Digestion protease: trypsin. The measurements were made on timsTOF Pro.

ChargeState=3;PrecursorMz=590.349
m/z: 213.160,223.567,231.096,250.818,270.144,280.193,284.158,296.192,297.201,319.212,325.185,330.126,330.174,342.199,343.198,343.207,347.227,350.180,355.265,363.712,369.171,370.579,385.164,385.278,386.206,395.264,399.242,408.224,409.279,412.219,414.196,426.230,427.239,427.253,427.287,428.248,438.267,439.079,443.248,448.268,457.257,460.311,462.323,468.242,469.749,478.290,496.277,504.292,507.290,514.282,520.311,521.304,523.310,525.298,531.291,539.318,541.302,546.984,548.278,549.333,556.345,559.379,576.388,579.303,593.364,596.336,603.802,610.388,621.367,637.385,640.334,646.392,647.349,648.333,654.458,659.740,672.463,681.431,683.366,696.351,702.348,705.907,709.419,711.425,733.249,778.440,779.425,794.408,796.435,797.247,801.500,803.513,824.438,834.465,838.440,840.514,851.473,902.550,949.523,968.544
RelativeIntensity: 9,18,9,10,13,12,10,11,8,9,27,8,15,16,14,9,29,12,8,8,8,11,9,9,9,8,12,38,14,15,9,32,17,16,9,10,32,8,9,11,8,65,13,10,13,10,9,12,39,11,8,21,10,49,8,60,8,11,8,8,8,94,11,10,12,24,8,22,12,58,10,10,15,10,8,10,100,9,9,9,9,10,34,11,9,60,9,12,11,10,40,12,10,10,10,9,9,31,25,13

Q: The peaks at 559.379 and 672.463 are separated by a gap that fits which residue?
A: Observed 113.084, residue mass 113.084, matched to leucine or isoleucine (L/I).

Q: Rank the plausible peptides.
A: IPLNTVASATELVITVK
How sure: 99%

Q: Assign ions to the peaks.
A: 672.46 [y6], 559.38 [y5], 460.31 [y4], 539.32 [b5], 778.44 [b8-H2O], 525.30 [internal PLNTV], 801.50 [y7], 709.42 [b7], 426.23 [internal PLNT], 438.27 [b4], 902.55 [y8], 347.23 [y3], 325.19 [internal PLN], 596.34 [internal PLNTVA], 521.30 [b5-H2O], 342.20 [internal ELV], 968.54 [b10], 280.19 [y5++], 478.29 [y9-H2O++], 428.25 [internal LNTV], 681.43 [a7], 779.43 [b8-NH3], 443.25 [internal TELV], 427.29 [internal LVIT], 654.46 [y6-H2O]

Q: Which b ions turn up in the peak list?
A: b4, b5, b7 and b10.